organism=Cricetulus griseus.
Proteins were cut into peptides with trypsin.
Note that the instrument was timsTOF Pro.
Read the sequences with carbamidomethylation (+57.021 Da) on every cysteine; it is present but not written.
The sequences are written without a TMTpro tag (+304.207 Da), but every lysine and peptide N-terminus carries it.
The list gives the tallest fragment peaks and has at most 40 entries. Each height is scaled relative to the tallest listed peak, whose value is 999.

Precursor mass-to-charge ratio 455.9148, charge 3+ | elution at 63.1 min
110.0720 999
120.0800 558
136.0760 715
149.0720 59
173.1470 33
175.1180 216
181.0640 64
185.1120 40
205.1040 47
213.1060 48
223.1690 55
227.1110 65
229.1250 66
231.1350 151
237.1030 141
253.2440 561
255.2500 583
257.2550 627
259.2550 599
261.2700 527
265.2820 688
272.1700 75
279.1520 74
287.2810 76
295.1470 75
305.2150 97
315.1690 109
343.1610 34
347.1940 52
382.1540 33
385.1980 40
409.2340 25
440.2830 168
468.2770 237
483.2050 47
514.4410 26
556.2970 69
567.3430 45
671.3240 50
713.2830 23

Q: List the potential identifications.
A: YVQDFHPR (firm)

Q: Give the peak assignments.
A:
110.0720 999 immonium H
120.0800 558 immonium F
136.0760 715 immonium Y
149.0720 59 ?
173.1470 33 ?
175.1180 216 y1
181.0640 64 ?
185.1120 40 ?
205.1040 47 ?
213.1060 48 ?
223.1690 55 ?
227.1110 65 ?
229.1250 66 ?
231.1350 151 ?
237.1030 141 ?
253.2440 561 ?
255.2500 583 ?
257.2550 627 ?
259.2550 599 ?
261.2700 527 ?
265.2820 688 ?
272.1700 75 y2
279.1520 74 ?
287.2810 76 ?
295.1470 75 ?
305.2150 97 tag ion
315.1690 109 ?
343.1610 34 int. VQD
347.1940 52 ?
382.1540 33 ?
385.1980 40 ?
409.2340 25 y3
440.2830 168 a1
468.2770 237 b1
483.2050 47 ?
514.4410 26 ?
556.2970 69 y4
567.3430 45 b2
671.3240 50 y5
713.2830 23 ?

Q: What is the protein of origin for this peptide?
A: Protein SCO2 homolog, mitochondrial (LOC103162003, A0A9J7GS35), residues 173 to 180 (not unique: other genes encoding it, 3).